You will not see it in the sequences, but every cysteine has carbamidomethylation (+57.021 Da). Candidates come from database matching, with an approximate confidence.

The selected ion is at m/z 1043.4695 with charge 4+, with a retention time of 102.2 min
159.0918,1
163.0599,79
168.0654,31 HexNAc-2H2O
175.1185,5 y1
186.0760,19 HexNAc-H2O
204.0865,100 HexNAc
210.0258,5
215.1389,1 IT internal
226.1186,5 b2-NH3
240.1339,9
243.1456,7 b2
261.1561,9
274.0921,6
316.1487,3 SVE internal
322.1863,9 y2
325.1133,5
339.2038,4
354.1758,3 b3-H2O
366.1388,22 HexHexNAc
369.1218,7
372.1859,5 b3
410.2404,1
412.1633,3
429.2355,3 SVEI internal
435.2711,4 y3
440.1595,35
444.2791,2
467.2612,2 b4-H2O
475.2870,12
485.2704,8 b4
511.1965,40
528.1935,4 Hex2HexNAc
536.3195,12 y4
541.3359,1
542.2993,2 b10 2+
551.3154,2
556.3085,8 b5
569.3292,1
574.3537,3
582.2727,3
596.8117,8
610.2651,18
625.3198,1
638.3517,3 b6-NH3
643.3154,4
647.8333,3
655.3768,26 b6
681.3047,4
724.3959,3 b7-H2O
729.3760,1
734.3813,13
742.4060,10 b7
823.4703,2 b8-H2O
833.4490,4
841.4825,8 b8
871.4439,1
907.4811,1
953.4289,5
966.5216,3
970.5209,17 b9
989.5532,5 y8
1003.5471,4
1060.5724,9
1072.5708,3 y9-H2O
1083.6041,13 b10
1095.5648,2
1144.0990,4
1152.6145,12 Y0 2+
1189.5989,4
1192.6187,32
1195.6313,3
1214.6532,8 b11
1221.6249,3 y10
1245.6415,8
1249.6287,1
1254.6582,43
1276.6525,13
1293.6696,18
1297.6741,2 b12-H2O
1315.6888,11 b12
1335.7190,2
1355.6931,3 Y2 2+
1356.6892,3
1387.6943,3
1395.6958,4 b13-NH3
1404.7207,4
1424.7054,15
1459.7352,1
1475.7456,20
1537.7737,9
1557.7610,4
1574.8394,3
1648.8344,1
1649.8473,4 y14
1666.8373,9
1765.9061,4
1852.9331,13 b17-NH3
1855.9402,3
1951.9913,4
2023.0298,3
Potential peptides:
  NKEIAVSVEIMTPEN[Glycan:HexNAc2Hex9]ITIFR via the M+2 peak | 90%
PTMs: an N-glycan of composition HexNAc2Hex9 on N15
Calculated mass: 4167.8537 Da
Share of listed intensity explained: 43%
Cleavages seen: 15 of 19
Neutral mass: 4169.849 Da (M+2 peak)

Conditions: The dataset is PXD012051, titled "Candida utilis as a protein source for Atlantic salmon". The sample analysed here came from Salmo salar. Recorded for this sample: material: blood plasma. The digest was prepared with trypsin. Recorded on Q Exactive.